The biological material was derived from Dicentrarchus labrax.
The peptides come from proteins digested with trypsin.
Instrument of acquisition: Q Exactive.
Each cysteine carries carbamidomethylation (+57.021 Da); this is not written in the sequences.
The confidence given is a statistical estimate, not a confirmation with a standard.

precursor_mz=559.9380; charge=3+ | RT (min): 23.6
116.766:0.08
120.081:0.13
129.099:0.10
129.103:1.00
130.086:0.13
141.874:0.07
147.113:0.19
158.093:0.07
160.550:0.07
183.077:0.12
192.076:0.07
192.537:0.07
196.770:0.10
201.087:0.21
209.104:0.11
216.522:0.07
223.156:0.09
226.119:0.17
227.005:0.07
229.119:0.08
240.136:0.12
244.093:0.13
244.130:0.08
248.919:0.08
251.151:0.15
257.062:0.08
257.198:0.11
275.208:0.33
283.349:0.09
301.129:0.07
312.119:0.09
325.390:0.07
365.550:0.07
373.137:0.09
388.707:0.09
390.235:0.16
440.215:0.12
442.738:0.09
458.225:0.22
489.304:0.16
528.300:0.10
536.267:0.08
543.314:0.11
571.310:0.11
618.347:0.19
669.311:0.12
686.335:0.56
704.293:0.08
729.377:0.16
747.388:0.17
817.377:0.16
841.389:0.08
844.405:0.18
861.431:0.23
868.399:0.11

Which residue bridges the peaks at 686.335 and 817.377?
Measured gap 131.042 versus residue mass 131.040: a match to methionine (M).

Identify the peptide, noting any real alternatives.
KEAEIDMNEEVDKK - 0.99

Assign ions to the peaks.
129.103 [y1-H2O]; 686.335 [b6]; 275.208 [y2]; 861.431 [y7]; 458.225 [b4]; 201.087 [int(EA)]; 147.113 [y1]; 618.347 [y5]; 844.405 [y7-NH3]; 747.388 [y6]; 390.235 [y3]; 817.377 [b7]; 489.304 [y4]; 729.377 [y6-H2O]; 130.086 [y1-NH3]; 244.093 [int(NE)]; 183.077 [int(EA-H2O)]; 440.215 [b4-H2O]; 669.311 [b6-NH3]; 240.136 [b2-H2O]; 571.310 [b5]; 257.198 [y2-H2O]; 543.314 [a5]; 373.137 [int(NEE)]; 244.130 [int(DK)]; 229.119 [int(ID)]

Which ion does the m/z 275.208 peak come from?
m/z 275.208 is assigned as y2, that is, the last 2 residues (KK), charge 1+.

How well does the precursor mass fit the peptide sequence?
Theoretical m/z 559.9382; mass error -0.3 ppm.

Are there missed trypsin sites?
2, after K1 and K13.